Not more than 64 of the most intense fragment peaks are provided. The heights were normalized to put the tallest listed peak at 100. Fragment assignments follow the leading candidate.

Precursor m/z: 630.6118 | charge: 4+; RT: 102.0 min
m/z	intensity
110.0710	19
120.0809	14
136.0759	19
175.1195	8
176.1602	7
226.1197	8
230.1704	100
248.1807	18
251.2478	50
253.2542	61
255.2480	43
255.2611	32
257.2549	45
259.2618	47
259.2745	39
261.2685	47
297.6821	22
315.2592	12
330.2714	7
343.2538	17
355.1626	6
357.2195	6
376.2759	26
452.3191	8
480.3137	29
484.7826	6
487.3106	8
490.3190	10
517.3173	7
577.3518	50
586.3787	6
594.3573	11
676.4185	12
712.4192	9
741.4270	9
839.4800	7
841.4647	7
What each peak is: y1 at 376.2759; y2 at 490.3190; y3 at 577.3518; y4 at 676.4185; y5 at 839.4800; b1 at 343.2538; b2 at 480.3137; b3 at 594.3573; b3++ at 297.6821; b4 at 741.4270; a1 at 315.2592; a2 at 452.3191; int PQE at 355.1626; int VEK(+229.16) at 586.3787; int EK(+229.16)PQ at 712.4192; immonium H at 110.0710; immonium F at 120.0809; immonium Y at 136.0759; tag ion at 230.1704
Proposed peptides:
1. (+229.16)-IHNFVEK(+229.16)PQEYVSNK(+229.16)	0.99
PTMs: a TMT 6/10/11-plex tag on the N-terminus, a TMT 6/10/11-plex tag on K7 and a TMT 6/10/11-plex tag on K15 | Molecular formula: C107[13C]12H186N25[15N]3O31 | Monoisotopic mass: 2518.4152 Da | Explained intensity: 46% | Source protein: mannose-1-phosphate guanylyltransferase (MGAL_10B004499, A0A8B6H1F3) | Location: 209-223 | Organism: Mytilus galloprovincialis | Measured neutral mass: 2518.418 Da | Order not fixed by the main ion series: V5-E10

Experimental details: Origin (species): Mytilus galloprovincialis. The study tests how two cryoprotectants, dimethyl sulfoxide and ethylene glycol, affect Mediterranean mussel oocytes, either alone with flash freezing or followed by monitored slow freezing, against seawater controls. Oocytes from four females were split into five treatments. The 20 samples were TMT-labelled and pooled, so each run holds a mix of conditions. Peptides were generated by digestion with trypsin. Instrument for these spectra: LTQ Orbitrap Elite.